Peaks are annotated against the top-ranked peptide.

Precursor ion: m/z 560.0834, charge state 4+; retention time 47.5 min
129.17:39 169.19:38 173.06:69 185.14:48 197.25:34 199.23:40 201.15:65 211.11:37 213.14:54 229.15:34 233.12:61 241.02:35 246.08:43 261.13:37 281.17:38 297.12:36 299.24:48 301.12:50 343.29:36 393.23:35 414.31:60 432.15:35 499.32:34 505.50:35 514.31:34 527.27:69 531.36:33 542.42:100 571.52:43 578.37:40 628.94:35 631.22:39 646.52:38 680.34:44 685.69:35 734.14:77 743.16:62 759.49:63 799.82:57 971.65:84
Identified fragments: 129.17 is y1-H2O | 199.23 is a2 | 527.27 is b5 | 571.52 is y5 | 578.37 is y11^2+ | 628.94 is y12^2+ | 685.69 is y13^2+ | 743.16 is y14^2+ | 799.82 is y15^2+ | 971.65 is y9
Putative peptide: ILDNAILDLTAISGQKPLITK (secure)
Mods: none
Chemical formula: C101H177N25O31
Mass error: +0.1 ppm
Source protein: Large ribosomal subunit protein uL5 (rplE, P57579)
Measured neutral mass: 2236.304 Da
Residues whose order the peaks leave open: I1-A5, A11-I12, S13-K16, P17-K21

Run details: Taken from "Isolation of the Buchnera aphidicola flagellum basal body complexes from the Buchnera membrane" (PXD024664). The sample was sourced from Buchnera aphidicola str. APS (Acyrthosiphon pisum). Conditions of this sample: strain: APS (symbiont of Acyrthosiphon pisum); material: Buchnera cells isolated from pea aphids; host: Acyrthosiphon pisum line LSR1, 4th instar. Proteolysis: trypsin. Instrument used: Orbitrap Fusion. The fragment scans are low resolution (about ±0.5 m/z).